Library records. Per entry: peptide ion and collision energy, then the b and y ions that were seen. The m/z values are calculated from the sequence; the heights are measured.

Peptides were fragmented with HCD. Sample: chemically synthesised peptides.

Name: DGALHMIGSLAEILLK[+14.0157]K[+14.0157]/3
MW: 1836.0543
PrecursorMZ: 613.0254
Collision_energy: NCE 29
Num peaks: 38
161.128 110 y1
173.056 80 b2
244.093 340 b3
265.207 20 y4^2
303.239 50 y2
321.749 110 y5^2
357.177 50 b4
386.271 50 y6^2
416.323 110 y3
421.789 130 y7^2
441.711 20 b9^2
478.331 60 y8^2
494.236 120 b5
498.253 10 b10^2
521.847 20 y9^2
529.407 190 y4
533.771 50 b11^2
550.358 160 y10^2
606.900 280 y11^2
625.276 130 b6
642.491 150 y5
672.420 569 y12^2
738.360 60 b7
740.950 999 y13^2
771.534 170 y6
795.382 40 b8
797.492 110 y14^2
833.010 10 y15^2
842.571 170 y7
882.414 120 b9
955.655 10 y8
995.498 40 b10
1042.687 10 y9
1066.535 60 b11
1099.708 70 y10
1195.578 80 b12
1212.793 40 y11
1308.662 20 b13

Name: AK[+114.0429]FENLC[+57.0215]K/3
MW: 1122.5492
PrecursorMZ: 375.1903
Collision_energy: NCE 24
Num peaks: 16
147.113 180 y1
157.595 20 b2^2
210.617 50 y3^2
267.639 20 y4^2
295.650 20 b4^2
307.143 769 y2
314.182 300 b2
405.694 160 y6^2
420.228 450 y3
461.251 280 b3
526.763 70 y7^2
534.270 999 y4
590.293 90 b4
663.313 410 y5
704.336 70 b5
810.381 390 y6

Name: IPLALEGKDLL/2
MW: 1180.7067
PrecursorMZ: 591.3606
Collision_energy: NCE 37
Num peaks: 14
132.102 539 y1
211.144 999 b2
245.186 170 y2
395.265 240 b4
469.271 130 b9^2
488.308 110 y4
534.819 200 y10^2
545.329 300 y5
674.372 320 y6
787.456 140 y7
858.493 460 y8
937.535 320 b9
971.577 190 y9
1068.630 100 y10

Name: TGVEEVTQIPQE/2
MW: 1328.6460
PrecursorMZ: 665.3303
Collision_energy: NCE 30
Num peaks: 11
148.060 60 y1
258.145 20 b3
276.119 70 y2
373.172 999 y3
387.187 40 b4
486.256 90 y4
516.230 70 b5
615.298 100 b6
716.346 40 b7
844.405 120 b8
957.489 140 b9

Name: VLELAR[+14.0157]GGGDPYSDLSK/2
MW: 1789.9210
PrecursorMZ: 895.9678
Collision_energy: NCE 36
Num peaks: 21
147.113 110 y1
213.160 110 b2
234.145 290 y2
342.202 70 b3
347.229 120 y3
455.286 20 b4
462.256 60 y4
526.324 10 b5
540.296 30 b11^2
549.288 110 y5
696.440 50 b6
712.351 10 y6
809.404 220 y7
867.505 20 b9
982.532 999 b10
1038.474 10 y10
1079.584 20 b11
1095.495 40 y11
1242.648 50 b12
1329.680 10 b13
1444.707 270 b14

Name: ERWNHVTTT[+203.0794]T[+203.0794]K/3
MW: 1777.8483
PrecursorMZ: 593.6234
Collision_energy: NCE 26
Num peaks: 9
286.151 90 b2
362.170 999 b5^2
411.704 889 b6^2
462.228 220 b7^2
586.273 110 b4
723.332 679 b5
822.401 240 b6
923.448 90 b7
957.462 390 y5